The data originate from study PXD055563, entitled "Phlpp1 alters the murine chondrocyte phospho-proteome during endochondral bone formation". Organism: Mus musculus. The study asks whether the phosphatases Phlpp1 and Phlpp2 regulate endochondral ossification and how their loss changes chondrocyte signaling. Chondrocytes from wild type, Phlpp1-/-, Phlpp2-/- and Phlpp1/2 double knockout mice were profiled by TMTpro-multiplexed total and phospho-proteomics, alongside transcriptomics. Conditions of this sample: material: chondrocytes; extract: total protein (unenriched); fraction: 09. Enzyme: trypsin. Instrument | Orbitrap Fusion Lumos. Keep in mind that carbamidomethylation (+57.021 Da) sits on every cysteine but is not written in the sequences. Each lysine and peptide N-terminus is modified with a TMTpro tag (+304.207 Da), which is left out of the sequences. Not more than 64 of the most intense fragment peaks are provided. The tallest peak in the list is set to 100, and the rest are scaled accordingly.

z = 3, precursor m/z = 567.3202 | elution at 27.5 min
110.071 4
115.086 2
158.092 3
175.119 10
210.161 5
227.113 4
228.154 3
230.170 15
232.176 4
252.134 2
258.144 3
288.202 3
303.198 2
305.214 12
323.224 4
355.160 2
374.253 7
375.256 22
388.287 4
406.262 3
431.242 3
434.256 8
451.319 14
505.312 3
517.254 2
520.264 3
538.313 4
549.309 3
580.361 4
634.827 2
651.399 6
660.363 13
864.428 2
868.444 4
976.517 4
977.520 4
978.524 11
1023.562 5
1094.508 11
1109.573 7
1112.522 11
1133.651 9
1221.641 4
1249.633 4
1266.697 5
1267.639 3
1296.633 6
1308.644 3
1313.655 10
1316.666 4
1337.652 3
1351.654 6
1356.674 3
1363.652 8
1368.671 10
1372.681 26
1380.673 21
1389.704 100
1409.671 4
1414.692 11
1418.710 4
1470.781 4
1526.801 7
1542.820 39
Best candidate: ESRPSSTAEK 0.90
Precursor error: -0.6 ppm
Matched intensity: 15%
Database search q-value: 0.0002
Peak labels: 451.319 y(1); 580.361 y(2); 651.399 y(3); 1023.562 y(7); 1266.697 y(9); 434.256 b(1); 431.242 b(5)²⁺; 1249.633 b(9); 660.363 b(3)-NH3; 406.262 a(1); 1221.641 a(9); 305.214 intact tag